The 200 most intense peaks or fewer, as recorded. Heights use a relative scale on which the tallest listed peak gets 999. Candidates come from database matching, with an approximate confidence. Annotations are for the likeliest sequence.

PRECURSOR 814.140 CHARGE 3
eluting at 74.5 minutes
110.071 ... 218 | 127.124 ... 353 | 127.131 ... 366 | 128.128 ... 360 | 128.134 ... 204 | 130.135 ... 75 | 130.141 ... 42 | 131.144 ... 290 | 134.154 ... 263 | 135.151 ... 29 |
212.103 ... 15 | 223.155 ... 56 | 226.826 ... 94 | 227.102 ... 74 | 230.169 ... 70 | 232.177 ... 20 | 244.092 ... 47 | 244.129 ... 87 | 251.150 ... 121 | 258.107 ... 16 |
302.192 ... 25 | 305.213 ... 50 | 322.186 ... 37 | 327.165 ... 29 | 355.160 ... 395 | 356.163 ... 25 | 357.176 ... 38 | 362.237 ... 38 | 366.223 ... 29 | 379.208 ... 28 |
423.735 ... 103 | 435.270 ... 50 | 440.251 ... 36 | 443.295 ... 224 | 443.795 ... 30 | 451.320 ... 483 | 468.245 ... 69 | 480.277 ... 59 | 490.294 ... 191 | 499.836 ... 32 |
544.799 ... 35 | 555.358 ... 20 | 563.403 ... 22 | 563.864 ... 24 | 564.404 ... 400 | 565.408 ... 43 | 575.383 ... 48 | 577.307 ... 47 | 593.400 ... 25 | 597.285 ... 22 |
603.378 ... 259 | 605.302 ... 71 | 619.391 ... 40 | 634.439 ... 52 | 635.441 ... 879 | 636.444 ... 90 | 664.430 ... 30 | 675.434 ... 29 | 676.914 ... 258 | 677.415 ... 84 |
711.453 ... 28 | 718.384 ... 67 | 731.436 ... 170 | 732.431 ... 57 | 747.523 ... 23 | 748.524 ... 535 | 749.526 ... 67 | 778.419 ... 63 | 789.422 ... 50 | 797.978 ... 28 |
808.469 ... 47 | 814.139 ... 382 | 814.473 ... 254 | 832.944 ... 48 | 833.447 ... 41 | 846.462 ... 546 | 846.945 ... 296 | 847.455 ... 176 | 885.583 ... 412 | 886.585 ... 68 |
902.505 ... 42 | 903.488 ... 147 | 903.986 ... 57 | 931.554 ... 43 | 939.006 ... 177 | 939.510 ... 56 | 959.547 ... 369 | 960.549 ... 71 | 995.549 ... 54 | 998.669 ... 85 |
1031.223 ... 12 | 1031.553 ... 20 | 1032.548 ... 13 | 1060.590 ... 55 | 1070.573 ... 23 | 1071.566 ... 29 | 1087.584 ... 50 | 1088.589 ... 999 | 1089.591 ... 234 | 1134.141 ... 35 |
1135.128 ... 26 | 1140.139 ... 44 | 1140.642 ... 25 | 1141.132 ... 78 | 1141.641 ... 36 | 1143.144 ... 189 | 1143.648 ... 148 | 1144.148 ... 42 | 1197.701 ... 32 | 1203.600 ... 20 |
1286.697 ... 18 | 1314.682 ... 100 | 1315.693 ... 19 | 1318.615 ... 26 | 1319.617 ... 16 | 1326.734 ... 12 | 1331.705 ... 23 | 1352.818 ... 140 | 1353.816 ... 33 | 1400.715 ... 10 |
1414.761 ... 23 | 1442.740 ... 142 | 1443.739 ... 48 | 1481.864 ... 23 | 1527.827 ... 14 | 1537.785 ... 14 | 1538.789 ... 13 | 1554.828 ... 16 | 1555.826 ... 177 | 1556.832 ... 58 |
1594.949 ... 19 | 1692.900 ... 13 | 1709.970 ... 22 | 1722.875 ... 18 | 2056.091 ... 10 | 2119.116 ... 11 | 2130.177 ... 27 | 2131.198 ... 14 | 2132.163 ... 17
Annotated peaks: 451.32 is y1, 564.40 is y2, 635.44 is y3, 748.52 is y4, 885.58 is y5, 443.30 is y5^2+, 998.67 is y6, 499.84 is y6^2+, 563.86 is y7^2+, 1352.82 is y9, 676.91 is y9^2+, 1481.86 is y10, 1594.95 is y11, 797.98 is y11^2+, 1709.97 is y12, 362.24 is b1, 490.29 is b2, 603.38 is b3, 731.44 is b4, 846.46 is b5, 959.55 is b6, 1088.59 is b7, 1314.68 is b9, 1442.74 is b10, 1555.83 is b11, 1692.90 is b12, 846.95 is b12^2+, 903.49 is b13^2+, 939.01 is b14^2+, 995.55 is b15^2+, 555.36 is y7-17^2+, 1070.57 is b7-18, 1071.57 is b7-17, 575.38 is a3, 931.55 is a6, 1060.59 is a7, 1286.70 is a9, 1527.83 is a11, 808.47 is precursor-17^3+, 814.14 is precursor^3+, 223.16 is internal IH-28, 227.10 is internal EP, 244.09 is internal QD, 251.15 is internal IH, 258.11 is internal EQ, 322.19 is internal HLA, 355.16 is internal PEQ, 357.18 is internal IQD, 379.21 is internal QIH, 435.27 is internal IHLA, 468.25 is internal PEQI, 605.30 is internal PEQIH, 718.38 is internal PEQIHL, 110.07 is immonium H, 305.21 is tag ion, 127.12 is tag reporter, 127.13 is tag reporter, 128.13 is tag reporter, 128.13 is tag reporter, 130.14 is tag reporter, 130.14 is tag reporter, 131.14 is tag reporter, 134.15 is tag reporter, 135.15 is tag reporter, 356.16 is internal PEQ 13C, 443.80 is y5^2+ 13C, 565.41 is y2 13C, 636.44 is y3 13C, 677.42 is y9^2+ 13C, 749.53 is y4 13C, 814.47 is precursor^3+ 13C, 886.59 is y5 13C, 903.99 is b13^2+ 13C, 939.51 is b14^2+ 13C, 960.55 is b6 13C, 1089.59 is b7 13C, 1315.69 is b9 13C, 1353.82 is y9 13C, 1443.74 is b10 13C, 1556.83 is b11 13C
Possible identities:
- [TMTpro]-GQIQDIEPEQIHLAIK[TMTpro] (confidence 99%)
Modified residues: a TMTpro tag on the N-terminus and a TMTpro tag on K16
Calculated monoisotopic mass: 2439.3983 Da
Backbone bonds with an ion: 14 of 15
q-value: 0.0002

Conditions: enzyme=trypsin. Spectra were acquired on Orbitrap Fusion Lumos.